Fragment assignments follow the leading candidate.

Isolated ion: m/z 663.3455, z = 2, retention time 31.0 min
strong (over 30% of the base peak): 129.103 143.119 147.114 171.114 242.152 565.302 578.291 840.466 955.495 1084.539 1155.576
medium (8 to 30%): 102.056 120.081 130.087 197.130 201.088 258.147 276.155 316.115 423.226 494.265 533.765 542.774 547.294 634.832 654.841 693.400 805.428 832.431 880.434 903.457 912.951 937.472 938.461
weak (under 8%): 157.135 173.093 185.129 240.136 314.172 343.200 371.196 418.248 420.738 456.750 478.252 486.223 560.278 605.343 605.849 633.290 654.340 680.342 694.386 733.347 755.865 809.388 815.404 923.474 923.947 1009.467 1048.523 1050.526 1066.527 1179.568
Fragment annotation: a2+ 143.119, b2+ 171.114, y10++ 578.291, y10+ 1155.576, y8+ 955.495, y9+ 1084.539, y7+ 840.466, y5+ 565.302, y1-H2O+ 129.103, y1+ 147.114, b3+ 242.152, y6+ 693.400, y9++ 542.774, internal AE 201.088, y1-NH3+ 130.087, y3+ 423.226, y4+ 494.265, internal AED 316.115, y2-H2O+ 258.147, y2+ 276.155, y9-H2O++ 533.765, imm(F) 120.081, b9+ 903.457, y11++ 634.832, imm(E) 102.056, y5-H2O+ 547.294, parent-H2O++ isotope 654.841, y8-NH3+ 938.461, b8+ 832.431, internal AE-CO 173.093, y8++ 478.252, internal LA-CO 157.135, b10+ 1050.526, y9-H2O+ 1066.527, parent-H2O++ 654.340, b11+ 1179.568, y7++ 420.738, b5+ 486.223, b8-NH3+ 815.404, internal LA 185.129, b4+ 371.196, internal FKAA 418.248, a4+ 343.200, internal LAE 314.172, b6+ 633.290
Leading candidate: GLAEDFKAAFEK
Confidence: 99%
Modified residues: none
Molecular formula: C61H92N14O19
Calculated mass: 1324.6663 Da
Mass error: +7.6 ppm
Share of listed intensity explained: 87%
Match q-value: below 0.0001
From protein: Branched-chain amino acid ABC transporter substrate-binding protein (C3Y92_15025, A0A4P6HST2)
Protein positions: 180-191

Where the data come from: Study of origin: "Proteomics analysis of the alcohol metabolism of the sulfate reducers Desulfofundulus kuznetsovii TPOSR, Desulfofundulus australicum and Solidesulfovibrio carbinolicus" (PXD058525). Experimental condition: material: cells; genotype: wild type; treatment: electron donor: ethanol; dose: 20 mM; medium: sulfate basal medium with cobalt and vitamin B12; time: mid-exponential phase. The protease here was trypsin. Peptides were fragmented with HCD and the spectra were recorded on Orbitrap Exploris 480.